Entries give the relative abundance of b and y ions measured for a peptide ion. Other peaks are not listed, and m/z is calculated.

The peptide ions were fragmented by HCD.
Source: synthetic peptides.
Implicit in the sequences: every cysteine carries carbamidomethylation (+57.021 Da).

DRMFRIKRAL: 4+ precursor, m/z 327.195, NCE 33
(132.102,0.27) = y1
(203.139,0.07) = y2
(244.171,0.04) = y4 2+
(272.135,0.81) = b2
(301.868,0.04) = y7 3+
(353.676,0.53) = b5 2+
(359.240,0.36) = y3
(368.547,0.46) = b8 3+
(378.764,0.27) = y6 2+
(392.226,0.18) = b9 3+
(397.582,0.17) = y9 3+
(403.176,0.21) = b3
(452.298,1.00) = y7 2+
(474.266,0.17) = b7 2+
(487.335,0.39) = y4
(517.818,0.21) = y8 2+
(550.244,0.12) = b4
(600.419,0.18) = y5

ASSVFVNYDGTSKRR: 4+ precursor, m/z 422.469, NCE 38
(159.076,0.10) = b2
(175.119,1.00) = y1
(246.108,0.02) = b3
(273.677,0.03) = y4 2+
(324.201,0.03) = y5 2+
(345.177,0.05) = b4
(352.712,0.68) = y6 2+
(410.225,0.17) = y7 2+
(459.315,0.01) = y3
(491.757,0.14) = y8 2+
(548.778,0.16) = y9 2+
(598.313,0.06) = y10 2+
(671.847,0.05) = y11 2+
(704.416,0.03) = y6

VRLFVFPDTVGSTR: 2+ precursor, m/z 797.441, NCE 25
(175.119,0.14) = y1
(256.177,0.14) = b2
(516.329,0.06) = b4
(615.398,0.07) = b5
(620.336,1.00) = y6
(762.466,0.12) = b6
(832.416,0.19) = y8
(974.546,0.83) = b8
(979.484,0.11) = y9
(1078.553,0.07) = y10
(1174.662,0.05) = b10
(1225.621,0.07) = y11
(1338.705,0.20) = y12
(1419.763,0.05) = b13

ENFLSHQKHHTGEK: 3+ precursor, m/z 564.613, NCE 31
(147.113,0.23) = y1
(244.093,0.29) = b2
(276.155,0.01) = y2
(286.145,0.06) = y5 2+
(333.177,0.11) = y3
(354.675,0.16) = y6 2+
(391.161,0.12) = b3
(418.722,0.05) = y7 2+
(434.225,0.21) = y4
(482.752,0.05) = y8 2+
(551.281,0.34) = y9 2+
(571.283,0.24) = y5
(594.797,1.00) = y10 2+
(651.339,0.76) = y11 2+
(708.342,0.15) = y6
(724.873,0.87) = y12 2+
(773.363,0.28) = b13 2+
(781.895,0.17) = y13 2+
(836.437,0.06) = y7
(856.395,0.02) = b7
(964.496,0.07) = y8
(984.490,0.02) = b8

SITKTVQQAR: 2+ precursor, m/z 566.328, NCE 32
(175.119,0.15) = y1
(201.123,0.32) = b2
(246.156,0.04) = y2
(302.171,0.09) = b3
(374.215,0.06) = y3
(415.746,0.25) = y7 2+
(430.266,0.03) = b4
(466.270,0.72) = y8 2+
(502.273,0.24) = y4
(522.812,0.03) = y9 2+
(531.314,0.07) = b5
(601.342,0.34) = y5
(702.389,1.00) = y6
(830.484,0.33) = y7
(931.532,0.42) = y8

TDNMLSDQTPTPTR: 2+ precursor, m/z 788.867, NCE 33
(175.119,0.15) = y1
(217.082,0.18) = b2
(276.167,0.01) = y2
(331.125,0.65) = b3
(373.219,0.25) = y3
(462.165,0.20) = b4
(474.267,0.04) = y4
(571.320,0.55) = y5
(575.249,0.07) = b5
(662.281,0.02) = b6
(672.367,0.25) = y6
(777.308,0.01) = b7
(800.426,0.30) = y7
(915.453,0.24) = y8
(1002.485,1.00) = y9
(1006.415,0.02) = b9
(1115.569,0.50) = y10
(1246.610,0.10) = y11
(1360.653,0.03) = y12